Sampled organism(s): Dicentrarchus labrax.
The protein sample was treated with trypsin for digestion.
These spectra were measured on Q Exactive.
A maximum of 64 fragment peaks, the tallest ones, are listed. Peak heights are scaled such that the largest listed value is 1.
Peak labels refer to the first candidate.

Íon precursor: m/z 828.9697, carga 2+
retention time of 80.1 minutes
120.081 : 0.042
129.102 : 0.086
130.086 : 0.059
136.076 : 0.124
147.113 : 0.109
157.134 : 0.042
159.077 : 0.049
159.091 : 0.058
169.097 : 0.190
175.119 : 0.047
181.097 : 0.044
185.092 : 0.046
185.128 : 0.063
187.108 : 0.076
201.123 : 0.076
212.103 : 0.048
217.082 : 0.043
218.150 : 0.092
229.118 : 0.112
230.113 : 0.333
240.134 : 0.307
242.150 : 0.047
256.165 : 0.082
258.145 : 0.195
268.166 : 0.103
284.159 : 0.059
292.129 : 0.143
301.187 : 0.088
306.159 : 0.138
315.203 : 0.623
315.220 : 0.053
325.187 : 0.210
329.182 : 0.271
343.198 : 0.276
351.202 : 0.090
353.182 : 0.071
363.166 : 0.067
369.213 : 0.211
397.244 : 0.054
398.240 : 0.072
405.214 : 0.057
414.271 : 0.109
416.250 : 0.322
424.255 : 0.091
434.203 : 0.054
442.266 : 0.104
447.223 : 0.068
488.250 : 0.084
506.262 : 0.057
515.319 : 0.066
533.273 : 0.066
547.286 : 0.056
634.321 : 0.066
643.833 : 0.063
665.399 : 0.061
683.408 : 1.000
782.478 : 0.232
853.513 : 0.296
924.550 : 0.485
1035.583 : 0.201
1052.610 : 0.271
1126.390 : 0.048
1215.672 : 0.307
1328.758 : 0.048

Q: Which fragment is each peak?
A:
147.11: y_1 +K
218.15: y_2 +A
315.20: y_3 +P
416.25: y_4 +T
515.32: y_5 +V
683.41: y_7 +PA
782.48: y_8 +V
853.51: y_9 +A
924.55: y_10 +A
1052.61: y_11 +Q
1215.67: y_12 +Y
1328.76: y_13 +L
187.11: b_2 +VS
258.15: b_3 +A
329.18: b_4 +A
442.27: b_5 +L
129.10: y_1-H2O
130.09: y_1-NH3
201.12: y_2-NH3
398.24: y_4-H2O
665.40: y_7-H2O
1035.58: y_11-NH3
169.10: b_2-H2O
240.13: b_3-H2O
424.26: b_5-H2O
301.19: a_4
414.27: a_5
157.13: internal AL-CO
159.08: internal SA
185.13: internal AL
212.10: internal SAA-H2O
230.11: internal SAA
242.15: internal AAV
256.17: internal AAL
268.17: internal AVP
292.13: internal YQ
343.20: internal SAAL
363.17: internal YQA
369.21: internal PAVT
405.21: internal LYQ
434.20: internal YQAA
136.08: imm(Y)

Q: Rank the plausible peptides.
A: {"VSAALYQAAVPAVTPAK": 0.99}

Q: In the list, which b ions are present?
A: b2, b3, b4 and b5.

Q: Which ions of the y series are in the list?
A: y1, y2, y3, y4, y5, y7, y8, y9, y10, y11, y12 and y13.

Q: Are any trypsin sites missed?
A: Zero.

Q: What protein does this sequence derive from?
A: Dolichyl-diphosphooligosaccharide--protein glycosyltransferase subunit KCP2 (A0A8C4F2M9), residues 111 to 127.